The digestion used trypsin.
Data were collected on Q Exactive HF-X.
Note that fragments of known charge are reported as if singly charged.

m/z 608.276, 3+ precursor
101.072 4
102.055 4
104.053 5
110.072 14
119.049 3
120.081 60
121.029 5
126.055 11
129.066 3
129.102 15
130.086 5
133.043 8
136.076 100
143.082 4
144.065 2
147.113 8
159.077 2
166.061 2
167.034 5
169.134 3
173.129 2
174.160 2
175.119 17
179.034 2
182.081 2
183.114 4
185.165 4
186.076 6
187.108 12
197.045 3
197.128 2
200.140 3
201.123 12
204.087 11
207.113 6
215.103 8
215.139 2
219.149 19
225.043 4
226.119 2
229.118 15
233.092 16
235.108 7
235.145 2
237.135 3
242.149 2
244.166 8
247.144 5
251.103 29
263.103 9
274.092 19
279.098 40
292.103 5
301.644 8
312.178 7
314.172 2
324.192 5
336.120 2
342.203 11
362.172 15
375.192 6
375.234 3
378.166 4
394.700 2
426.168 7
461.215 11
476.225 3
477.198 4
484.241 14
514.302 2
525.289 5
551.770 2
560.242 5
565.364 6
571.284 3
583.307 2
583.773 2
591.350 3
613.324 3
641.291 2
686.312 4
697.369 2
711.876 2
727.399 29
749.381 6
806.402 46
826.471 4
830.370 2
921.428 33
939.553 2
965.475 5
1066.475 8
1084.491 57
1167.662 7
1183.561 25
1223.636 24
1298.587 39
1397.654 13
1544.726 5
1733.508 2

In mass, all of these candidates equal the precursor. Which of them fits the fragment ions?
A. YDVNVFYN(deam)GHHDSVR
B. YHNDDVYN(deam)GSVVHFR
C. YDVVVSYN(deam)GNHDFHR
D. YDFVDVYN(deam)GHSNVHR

Answer: D, YDFVDVYN(deam)GHSNVHR.

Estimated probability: 0.99
Assignments: imm H at 110.072, imm F at 120.081, imm Y at 136.076, y1 at 175.119, int(VD-CO) at 187.108, int(VD) at 215.103, int(FV-CO) at 219.149, int(DF-CO) at 235.108, int(VH) at 237.135, int(FV) at 247.144, a2 at 251.103, int(DF) at 263.103, b2 at 279.098, y2 at 312.178, int(VDV) at 314.172, int(YN(deam)G) at 336.120, int(DFV) at 362.172, y6++ at 375.192, int(DVY) at 378.166, y7-H2O++ at 394.700, b3 at 426.168, y8++ at 461.215, int(DFVD) at 477.198, y4 at 525.289, y10-NH3++ at 583.773, y6 at 749.381, y7 at 806.402, y8 at 921.428, y9-H2O at 1066.475, y9 at 1084.491, y10 at 1183.561, y11 at 1298.587, y12 at 1397.654, y13 at 1544.726